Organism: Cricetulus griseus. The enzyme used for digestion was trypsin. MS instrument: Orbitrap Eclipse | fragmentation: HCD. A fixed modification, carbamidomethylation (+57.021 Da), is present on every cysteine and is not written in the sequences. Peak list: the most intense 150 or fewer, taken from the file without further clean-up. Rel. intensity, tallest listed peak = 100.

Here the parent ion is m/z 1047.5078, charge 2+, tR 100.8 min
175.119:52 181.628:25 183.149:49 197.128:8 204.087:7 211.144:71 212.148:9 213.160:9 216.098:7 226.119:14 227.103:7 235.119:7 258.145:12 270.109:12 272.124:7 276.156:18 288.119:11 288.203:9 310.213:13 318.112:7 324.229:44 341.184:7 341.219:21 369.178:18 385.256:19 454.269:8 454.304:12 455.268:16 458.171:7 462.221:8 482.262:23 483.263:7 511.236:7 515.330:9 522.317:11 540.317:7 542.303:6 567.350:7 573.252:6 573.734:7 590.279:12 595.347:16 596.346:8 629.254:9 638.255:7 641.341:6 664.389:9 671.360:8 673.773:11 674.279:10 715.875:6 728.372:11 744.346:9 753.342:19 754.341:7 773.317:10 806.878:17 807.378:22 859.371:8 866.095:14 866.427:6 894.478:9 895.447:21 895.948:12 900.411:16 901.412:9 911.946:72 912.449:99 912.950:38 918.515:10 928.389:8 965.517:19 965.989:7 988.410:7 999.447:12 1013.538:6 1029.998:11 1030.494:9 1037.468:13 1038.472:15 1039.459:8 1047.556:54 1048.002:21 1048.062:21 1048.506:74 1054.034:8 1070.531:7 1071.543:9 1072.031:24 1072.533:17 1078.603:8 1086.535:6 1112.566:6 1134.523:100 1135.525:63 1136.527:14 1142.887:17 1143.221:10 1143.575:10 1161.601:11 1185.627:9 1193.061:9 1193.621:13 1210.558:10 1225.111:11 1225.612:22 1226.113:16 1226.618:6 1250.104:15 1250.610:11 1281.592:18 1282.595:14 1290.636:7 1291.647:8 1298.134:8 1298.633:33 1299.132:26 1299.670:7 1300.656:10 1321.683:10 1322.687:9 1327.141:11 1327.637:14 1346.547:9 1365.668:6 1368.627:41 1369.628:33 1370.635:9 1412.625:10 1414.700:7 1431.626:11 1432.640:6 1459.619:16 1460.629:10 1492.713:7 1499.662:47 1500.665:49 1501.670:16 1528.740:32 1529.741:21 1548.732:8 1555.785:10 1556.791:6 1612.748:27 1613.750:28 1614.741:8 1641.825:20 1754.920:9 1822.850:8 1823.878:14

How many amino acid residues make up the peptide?
18 residues in total.

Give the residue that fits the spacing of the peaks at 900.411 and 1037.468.
The spacing comes out at 137.057. That corresponds to histidine (H), residue mass 137.059.

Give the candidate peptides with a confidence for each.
{"N[Deamidated]GVPIIMSFPHFYQADEK": "95%"}

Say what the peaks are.
ion	m/z
y2-H2O	258.145
b3	272.124
y2	276.156
int(VPI)	310.213
int(PII)	324.229
a4	341.184
b4	369.178
a5	454.269
int(PIIM)	455.268
y4	462.221
b5	482.262
b5 M+1	483.263
int(PIIMS)	542.303
a6	567.350
y5-NH3	573.252
y5	590.279
b6	595.347
b6 M+1	596.346
int(PHFYQA)	744.346
y6	753.342
y6 M+1	754.341
y13++	806.878
y13++ M+1	807.378
y7	900.411
y7 M+1	901.412
y15++	911.946
y15++ M+1	912.449
y15++ M+2	912.950
y8	1037.468
y8 M+1	1038.472
y9	1134.523
y9 M+1	1135.525
y9 M+2	1136.527
y10	1281.592
y10 M+1	1282.595
y11	1368.627
y11 M+1	1369.628
y11 M+2	1370.635
y12	1499.662
y12 M+1	1500.665
y12 M+2	1501.670
y13	1612.748
y13 M+1	1613.750
y13 M+2	1614.741

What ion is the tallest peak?
m/z 1134.523 is assigned as y9, that is, the last 9 residues (PHFYQADEK), charge 1+.

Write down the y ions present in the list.
y2, y4, y5, y6, y7, y8, y9, y10, y11, y12, y13 and y15.

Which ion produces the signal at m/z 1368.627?
The ion observed at m/z 1368.627 is y11. It represents the last 11 residues (SFPHFYQADEK), charge 1+.